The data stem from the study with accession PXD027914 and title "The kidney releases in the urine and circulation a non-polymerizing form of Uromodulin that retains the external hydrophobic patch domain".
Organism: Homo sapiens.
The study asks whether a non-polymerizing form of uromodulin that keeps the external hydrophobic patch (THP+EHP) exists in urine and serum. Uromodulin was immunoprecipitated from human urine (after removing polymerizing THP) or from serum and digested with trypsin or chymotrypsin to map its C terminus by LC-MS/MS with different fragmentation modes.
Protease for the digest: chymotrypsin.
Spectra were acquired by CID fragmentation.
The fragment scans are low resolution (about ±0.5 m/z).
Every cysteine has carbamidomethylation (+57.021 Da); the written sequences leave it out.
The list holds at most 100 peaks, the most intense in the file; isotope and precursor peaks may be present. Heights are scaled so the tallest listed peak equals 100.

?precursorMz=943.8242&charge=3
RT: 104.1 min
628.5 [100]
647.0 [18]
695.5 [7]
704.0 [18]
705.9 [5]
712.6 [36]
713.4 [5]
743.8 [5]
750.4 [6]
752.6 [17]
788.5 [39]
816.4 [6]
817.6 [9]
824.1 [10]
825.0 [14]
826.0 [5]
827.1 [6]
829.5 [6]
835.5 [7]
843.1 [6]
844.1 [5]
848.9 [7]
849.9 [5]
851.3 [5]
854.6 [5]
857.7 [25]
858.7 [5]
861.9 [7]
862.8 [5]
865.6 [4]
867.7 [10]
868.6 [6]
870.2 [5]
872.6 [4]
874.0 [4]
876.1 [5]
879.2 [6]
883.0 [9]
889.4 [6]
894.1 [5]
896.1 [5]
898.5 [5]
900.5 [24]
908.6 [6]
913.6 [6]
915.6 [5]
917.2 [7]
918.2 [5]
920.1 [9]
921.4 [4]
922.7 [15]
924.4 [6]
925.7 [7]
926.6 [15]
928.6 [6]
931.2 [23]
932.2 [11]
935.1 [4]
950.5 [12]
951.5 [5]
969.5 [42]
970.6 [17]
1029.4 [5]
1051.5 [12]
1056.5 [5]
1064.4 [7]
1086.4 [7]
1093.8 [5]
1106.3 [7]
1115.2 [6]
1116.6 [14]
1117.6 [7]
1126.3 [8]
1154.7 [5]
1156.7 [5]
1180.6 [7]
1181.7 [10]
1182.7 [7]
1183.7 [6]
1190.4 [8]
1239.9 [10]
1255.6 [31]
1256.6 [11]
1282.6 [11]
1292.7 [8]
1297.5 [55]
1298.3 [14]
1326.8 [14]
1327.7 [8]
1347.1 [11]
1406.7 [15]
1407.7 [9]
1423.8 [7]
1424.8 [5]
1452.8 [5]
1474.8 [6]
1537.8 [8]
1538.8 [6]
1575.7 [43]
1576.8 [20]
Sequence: HVDVEVRDINDNPPLFPVEEQRVL
Estimated confidence: 99%
Alternative assignments: nothing close
Elemental formula: C125H197N35O40 | Calculated monoisotopic mass: 2828.4457 Da | Error: +1.8 ppm | Source protein: Protocadherin alpha-6 (PCDHA6, Q9UN73) | Protein positions: 118-141 | Measured neutral mass: 2828.451 Da | Order taken from the database: E5-R7, I9-D11, P14-L15, P17-V23
Peak labels:
m/z 647.0: b11²⁺
m/z 704.0: b12²⁺
m/z 712.6: y12²⁺
m/z 752.6: b13²⁺
m/z 835.5: b7
m/z 857.7: b15²⁺
m/z 900.5: b23³⁺
m/z 931.2: b16²⁺
m/z 950.5: b8
m/z 969.5: y8
m/z 970.6: y8 13C
m/z 1116.6: y9
m/z 1117.6: y9 13C
m/z 1190.4: y20²⁺
m/z 1239.9: y21²⁺
m/z 1292.7: b11
m/z 1297.5: y22²⁺
m/z 1326.8: y11
m/z 1327.7: y11 13C
m/z 1347.1: y23²⁺
m/z 1406.7: b12
m/z 1407.7: b12 13C
m/z 1423.8: y12
m/z 1424.8: y12 13C
m/z 1537.8: y13
m/z 1538.8: y13 13C